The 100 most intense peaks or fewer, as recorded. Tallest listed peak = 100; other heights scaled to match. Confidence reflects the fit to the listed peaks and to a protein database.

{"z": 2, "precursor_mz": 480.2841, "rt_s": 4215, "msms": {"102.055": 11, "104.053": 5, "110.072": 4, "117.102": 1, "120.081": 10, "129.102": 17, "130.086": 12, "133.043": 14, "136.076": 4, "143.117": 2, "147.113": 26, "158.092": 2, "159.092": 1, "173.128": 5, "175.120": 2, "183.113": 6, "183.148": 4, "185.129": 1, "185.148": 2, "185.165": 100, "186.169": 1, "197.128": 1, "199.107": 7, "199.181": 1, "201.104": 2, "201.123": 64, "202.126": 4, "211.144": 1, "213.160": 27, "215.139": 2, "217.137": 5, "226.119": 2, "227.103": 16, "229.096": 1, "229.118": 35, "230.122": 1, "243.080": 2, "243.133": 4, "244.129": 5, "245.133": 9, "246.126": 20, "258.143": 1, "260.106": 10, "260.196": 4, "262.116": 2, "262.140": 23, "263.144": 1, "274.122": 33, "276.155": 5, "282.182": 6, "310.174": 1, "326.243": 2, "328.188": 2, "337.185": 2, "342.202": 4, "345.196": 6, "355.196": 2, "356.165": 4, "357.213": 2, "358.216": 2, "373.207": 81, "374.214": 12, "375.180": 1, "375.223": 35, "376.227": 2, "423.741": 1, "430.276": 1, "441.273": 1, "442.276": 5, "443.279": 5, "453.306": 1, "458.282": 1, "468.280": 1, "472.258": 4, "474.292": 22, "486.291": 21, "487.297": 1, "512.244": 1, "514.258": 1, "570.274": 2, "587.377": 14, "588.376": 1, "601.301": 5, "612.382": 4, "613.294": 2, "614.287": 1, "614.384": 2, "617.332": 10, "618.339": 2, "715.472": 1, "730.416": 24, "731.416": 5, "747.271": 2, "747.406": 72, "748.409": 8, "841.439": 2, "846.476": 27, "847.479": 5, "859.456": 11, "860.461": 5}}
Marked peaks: a(2) (185.165), y(6) (747.406), int. LD-CO (201.123), int. LD (229.118), y(3) (375.223), int. C[+57.0215]L (274.122), b(2) (213.160), y(7) (846.476), y(1) (147.113), y(2) (262.140), y(4) (474.292), int. C[+57.0215]L-CO (246.126), y(1)-H2O (129.102), imm C(cam) (133.043), y(5) (587.377), y(1)-NH3 (130.086), int. VC[+57.0215] (260.106), y(6) M+1 (748.409), a(3) (345.196), y(7) M+1 (847.479), y(2)-H2O (244.129), int. LD-CO M+1 (202.126), int. VC[+57.0215]LV (472.258), y(3)-H2O (357.213), int. VLD (328.188), y(3) M+1 (376.227), int. LVL (326.243), int. LD M+1 (230.122), y(7)²⁺ (423.741), a(2) M+1 (186.169), y(5) M+1 (588.376), int. LVLD (441.273), y(2) M+1 (263.144)
Top candidate: IVC[+57.0215]LVLDK
How sure: confident
Other contenders: -
Molecular formula: C43H78N10O12S
Mass error: +1.6 ppm
Explained intensity: 62%
Cleavages seen: 7 of 7
Residues the ladder does not order: none

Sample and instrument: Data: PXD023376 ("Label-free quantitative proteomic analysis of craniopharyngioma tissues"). The biological material was derived from Homo sapiens. The sample: material: tumor tissue; clinical group: adamantinomatous craniopharyngioma. Protease for the digest: trypsin. MS2 spectra: HCD, acquired on Q Exactive Plus.